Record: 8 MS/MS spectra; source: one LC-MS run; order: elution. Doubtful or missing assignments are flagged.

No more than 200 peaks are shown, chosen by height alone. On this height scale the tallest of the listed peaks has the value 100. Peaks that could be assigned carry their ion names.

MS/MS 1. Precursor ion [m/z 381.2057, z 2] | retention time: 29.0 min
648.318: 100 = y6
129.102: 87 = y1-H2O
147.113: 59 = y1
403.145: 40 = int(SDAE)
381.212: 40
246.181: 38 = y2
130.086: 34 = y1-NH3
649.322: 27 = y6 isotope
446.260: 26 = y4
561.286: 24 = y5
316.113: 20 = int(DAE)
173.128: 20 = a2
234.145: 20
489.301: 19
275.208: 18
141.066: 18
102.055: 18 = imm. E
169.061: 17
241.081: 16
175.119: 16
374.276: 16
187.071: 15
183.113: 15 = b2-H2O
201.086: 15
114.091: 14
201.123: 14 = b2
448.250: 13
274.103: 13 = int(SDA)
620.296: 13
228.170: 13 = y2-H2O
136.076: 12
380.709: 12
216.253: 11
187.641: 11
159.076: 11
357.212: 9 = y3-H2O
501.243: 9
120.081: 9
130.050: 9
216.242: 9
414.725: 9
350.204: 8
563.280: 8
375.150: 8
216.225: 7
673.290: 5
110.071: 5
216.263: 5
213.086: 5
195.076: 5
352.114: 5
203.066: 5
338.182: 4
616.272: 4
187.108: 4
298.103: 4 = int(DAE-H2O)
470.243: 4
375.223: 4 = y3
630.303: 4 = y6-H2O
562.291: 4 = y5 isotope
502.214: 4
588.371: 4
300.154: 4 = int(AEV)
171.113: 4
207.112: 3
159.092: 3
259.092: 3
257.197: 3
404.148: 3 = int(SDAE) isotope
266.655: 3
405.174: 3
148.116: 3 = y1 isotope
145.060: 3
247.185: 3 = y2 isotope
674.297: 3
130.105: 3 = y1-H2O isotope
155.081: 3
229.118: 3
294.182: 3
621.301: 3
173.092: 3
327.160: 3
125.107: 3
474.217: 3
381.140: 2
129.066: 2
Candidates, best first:
  ISDAEVK [confident, 98%]
Formula: C32H56N8O13
Calculated mass: 760.3967 Da
Matched intensity: 54%

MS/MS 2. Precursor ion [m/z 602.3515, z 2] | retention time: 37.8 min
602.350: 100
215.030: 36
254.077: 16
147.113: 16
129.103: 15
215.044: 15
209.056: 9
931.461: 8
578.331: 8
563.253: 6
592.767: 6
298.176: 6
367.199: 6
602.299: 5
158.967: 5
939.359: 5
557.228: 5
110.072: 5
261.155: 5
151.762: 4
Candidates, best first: no confident match

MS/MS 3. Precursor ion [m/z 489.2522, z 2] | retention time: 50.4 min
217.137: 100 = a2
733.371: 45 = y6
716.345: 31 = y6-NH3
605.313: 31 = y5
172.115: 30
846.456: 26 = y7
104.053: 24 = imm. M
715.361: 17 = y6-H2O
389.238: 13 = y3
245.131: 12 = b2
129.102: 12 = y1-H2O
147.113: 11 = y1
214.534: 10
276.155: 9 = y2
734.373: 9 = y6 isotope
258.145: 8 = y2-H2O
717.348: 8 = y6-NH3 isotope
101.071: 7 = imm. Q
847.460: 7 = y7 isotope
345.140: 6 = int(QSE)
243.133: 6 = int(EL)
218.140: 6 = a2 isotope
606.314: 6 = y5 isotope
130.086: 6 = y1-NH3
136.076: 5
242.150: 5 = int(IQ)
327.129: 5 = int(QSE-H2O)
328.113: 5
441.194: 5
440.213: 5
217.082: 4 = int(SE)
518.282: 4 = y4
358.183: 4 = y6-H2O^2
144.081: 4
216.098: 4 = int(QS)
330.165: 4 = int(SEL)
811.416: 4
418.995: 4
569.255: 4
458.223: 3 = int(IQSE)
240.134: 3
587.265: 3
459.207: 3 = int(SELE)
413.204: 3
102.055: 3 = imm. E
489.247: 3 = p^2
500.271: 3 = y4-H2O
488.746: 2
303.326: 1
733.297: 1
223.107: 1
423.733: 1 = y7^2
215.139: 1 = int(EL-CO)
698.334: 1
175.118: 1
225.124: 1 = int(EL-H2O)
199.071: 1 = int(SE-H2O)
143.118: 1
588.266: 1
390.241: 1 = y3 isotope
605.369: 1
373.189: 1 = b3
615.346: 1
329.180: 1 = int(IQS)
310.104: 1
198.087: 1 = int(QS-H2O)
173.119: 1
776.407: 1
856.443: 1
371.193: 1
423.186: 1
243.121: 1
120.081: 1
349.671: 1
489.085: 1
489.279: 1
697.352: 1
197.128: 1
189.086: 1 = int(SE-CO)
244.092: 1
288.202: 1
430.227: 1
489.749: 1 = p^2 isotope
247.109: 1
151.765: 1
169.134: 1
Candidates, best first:
  MIQSELEK [likely, 75%]

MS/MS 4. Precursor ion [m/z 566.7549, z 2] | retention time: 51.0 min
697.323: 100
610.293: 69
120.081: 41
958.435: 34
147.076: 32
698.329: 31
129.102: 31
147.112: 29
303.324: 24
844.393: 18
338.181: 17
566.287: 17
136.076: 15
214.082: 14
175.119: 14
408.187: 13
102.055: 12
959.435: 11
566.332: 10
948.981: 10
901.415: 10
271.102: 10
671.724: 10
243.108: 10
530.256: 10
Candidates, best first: no confident match

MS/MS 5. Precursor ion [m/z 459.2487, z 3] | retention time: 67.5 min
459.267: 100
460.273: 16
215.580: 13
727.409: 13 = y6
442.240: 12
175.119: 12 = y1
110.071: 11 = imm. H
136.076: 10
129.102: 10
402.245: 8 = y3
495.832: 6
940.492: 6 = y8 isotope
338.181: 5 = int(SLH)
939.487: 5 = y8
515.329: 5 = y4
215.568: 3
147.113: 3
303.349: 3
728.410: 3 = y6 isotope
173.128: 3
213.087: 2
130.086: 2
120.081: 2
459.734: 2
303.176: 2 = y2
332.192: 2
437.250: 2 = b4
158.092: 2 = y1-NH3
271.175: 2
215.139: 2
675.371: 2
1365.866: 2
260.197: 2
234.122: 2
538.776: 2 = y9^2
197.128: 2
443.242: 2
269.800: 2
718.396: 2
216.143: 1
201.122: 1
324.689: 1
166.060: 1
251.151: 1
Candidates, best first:
  VSLHPDPDIVQR [confident, 99%]
Formula: C60H98N18O19
Calculated mass: 1374.7256 Da
Matched intensity: 26%

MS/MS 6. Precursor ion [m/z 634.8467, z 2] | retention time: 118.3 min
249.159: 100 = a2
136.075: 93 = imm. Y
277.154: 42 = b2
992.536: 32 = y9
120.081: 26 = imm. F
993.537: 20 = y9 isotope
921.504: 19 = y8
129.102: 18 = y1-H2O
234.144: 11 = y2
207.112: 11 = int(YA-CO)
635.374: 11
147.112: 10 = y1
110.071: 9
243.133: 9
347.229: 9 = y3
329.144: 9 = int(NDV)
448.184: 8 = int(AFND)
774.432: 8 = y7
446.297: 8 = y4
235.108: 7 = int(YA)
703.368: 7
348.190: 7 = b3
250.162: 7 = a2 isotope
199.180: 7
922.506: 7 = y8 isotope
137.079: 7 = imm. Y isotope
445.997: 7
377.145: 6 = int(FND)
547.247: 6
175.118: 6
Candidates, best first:
  LYAFNDVVISK [confident, 98%]
Formula: C60H93N13O17
Calculated mass: 1267.6812 Da
Matched intensity: 88%

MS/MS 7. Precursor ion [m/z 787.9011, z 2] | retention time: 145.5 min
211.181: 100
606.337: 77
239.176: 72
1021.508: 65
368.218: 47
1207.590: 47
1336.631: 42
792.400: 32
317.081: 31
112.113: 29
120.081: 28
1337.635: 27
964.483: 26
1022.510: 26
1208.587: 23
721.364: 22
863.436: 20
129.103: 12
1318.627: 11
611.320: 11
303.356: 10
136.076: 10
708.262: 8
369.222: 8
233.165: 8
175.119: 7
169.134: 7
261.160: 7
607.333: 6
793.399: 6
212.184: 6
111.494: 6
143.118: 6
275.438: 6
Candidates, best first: unassigned

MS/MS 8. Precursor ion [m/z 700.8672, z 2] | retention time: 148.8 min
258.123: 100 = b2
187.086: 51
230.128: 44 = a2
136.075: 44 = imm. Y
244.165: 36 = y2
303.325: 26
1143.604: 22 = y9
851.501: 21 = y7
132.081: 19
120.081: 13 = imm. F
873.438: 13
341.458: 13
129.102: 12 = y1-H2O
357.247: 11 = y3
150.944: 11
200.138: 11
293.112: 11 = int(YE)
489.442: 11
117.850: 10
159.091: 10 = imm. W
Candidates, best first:
  AWYEFSFILPK [probable, 85%]
Formula: C72H97N13O16
Calculated mass: 1399.7176 Da
Matched intensity: 67%

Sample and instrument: The sample material stems from Nautilia sp. PV-1. The sample: strain: PV-1; material: cells; genome: NZ_CP026530. The sample was digested using trypsin. Data were collected on Q Exactive HF.